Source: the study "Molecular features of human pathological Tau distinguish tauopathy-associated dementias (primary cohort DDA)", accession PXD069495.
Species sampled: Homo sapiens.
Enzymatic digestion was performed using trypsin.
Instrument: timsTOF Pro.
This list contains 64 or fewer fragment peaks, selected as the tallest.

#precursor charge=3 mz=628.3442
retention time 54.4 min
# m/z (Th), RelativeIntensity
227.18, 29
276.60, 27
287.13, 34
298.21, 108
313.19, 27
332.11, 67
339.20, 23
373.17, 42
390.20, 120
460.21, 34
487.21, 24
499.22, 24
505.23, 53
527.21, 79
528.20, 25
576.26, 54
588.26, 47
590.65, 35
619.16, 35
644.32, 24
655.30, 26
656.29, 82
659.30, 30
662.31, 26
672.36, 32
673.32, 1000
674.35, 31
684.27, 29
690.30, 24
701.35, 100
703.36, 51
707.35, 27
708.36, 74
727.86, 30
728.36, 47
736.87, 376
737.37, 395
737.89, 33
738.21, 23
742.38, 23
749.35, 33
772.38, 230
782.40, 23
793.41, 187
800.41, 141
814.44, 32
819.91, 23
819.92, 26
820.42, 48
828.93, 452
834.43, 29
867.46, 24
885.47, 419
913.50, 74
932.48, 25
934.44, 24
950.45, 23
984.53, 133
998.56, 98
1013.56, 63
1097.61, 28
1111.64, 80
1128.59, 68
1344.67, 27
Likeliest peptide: ILAIGASEDKLVPADNEK
Confidence: very high
Formula: C82H139N21O29; Theoretical neutral mass: 1882.0048 Da; Precursor mass error: +3.2 ppm; Matched intensity: 77%; Bond coverage: 14 of 17; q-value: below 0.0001; From protein: Dihydrolipoyllysine-residue acetyltransferase component of pyruvate dehydrogenase complex, mitochondrial (DLAT, P10515); Species: Homo sapiens; Precursor neutral mass: 1882.011 Da
Matched peaks: {"227.18": "b2", "298.21": "b3", "313.19": "int AIGA", "373.17": "y3-NH3", "390.20": "y3", "460.21": "int SEDK", "487.21": "y4-H2O", "505.23": "y4", "527.21": "int PADNE", "576.26": "y5", "590.65": "y17³⁺", "655.30": "y6-H2O", "656.29": "y6-NH3", "673.32": "y6", "708.36": "y13²⁺", "727.86": "y14-H2O²⁺", "728.36": "y14-NH3²⁺", "736.87": "y14²⁺", "737.37": "y14²⁺ iso1", "772.38": "y7", "793.41": "y15²⁺", "819.92": "y16-H2O²⁺", "820.42": "y16-NH3²⁺", "828.93": "y16²⁺", "867.46": "y8-H2O", "885.47": "y8", "998.56": "b10", "1013.56": "y9", "1111.64": "b11", "1128.59": "y10", "1344.67": "y12"}